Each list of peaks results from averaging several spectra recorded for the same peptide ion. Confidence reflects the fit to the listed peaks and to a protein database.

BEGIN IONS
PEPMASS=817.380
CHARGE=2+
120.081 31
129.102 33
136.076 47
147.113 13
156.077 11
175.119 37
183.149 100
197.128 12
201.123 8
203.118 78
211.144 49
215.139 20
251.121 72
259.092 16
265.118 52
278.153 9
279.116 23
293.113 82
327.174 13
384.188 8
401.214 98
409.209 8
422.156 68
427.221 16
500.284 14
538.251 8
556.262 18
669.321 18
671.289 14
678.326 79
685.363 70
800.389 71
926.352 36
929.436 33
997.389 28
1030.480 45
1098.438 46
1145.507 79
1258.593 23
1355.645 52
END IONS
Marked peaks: y1+ (175.119), y3+ (401.214), y4+ (500.284), y6+ (685.363), y7+ (800.389), y8+ (929.436), y9+ (1030.480), y10+ (1145.507), y11+ (1258.593), y12+ (1355.645), y12++ (678.326), b2+ (279.116), y3-NH3+ (384.188), y12-H2O++ (669.321), a2+ (251.121), internal PL-CO (183.149), internal VP (197.128), internal PL (211.144), internal PLDT (427.221), internal PLDTE (556.262), internal PLDTEN(deam) (671.289), imm(F) (120.081)
Possible identities:
  FMPLDTEN(deam)GQVPER [near certain, 99%]
Modifications: deamidation on N8; Molecular formula: C70H108N18O25S; Matched intensity: 62%; Bond coverage: 10 of 13; Source protein: Cell division protein ZapD (zapD, P36680); Protein's organism: Escherichia coli; Residues whose order the peaks leave open: F1-M2, G9-Q10, P12-E13

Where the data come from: The sample was obtained from Escherichia coli. The experiment used HCD for fragmentation.